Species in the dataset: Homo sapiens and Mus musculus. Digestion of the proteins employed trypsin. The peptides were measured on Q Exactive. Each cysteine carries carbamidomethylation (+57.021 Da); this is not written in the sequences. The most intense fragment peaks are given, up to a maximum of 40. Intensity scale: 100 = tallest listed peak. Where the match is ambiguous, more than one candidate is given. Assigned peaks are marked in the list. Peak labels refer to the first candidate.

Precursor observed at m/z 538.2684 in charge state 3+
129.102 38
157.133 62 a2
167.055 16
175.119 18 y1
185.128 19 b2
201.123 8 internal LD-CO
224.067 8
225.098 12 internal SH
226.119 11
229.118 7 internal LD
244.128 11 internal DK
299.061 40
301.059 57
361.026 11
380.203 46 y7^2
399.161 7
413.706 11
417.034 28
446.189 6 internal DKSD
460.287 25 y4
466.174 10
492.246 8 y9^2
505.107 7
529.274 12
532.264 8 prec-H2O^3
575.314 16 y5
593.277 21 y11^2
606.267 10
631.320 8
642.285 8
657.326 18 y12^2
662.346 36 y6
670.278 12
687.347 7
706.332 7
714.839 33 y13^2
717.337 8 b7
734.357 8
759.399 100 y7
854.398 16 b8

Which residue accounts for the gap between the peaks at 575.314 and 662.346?
The gap is 87.032, which matches serine (S), residue mass 87.032.

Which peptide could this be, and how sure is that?
ALDKSDSHPSDALTR
Chance of being right: 99%

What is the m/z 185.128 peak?
m/z 185.128 is identified as b2, representing the first 2 residues (AL), charge 1+.

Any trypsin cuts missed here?
No cut occurred after K4, so the count is 1.

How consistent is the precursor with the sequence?
-1.2 ppm, based on a calculated m/z of 538.2690.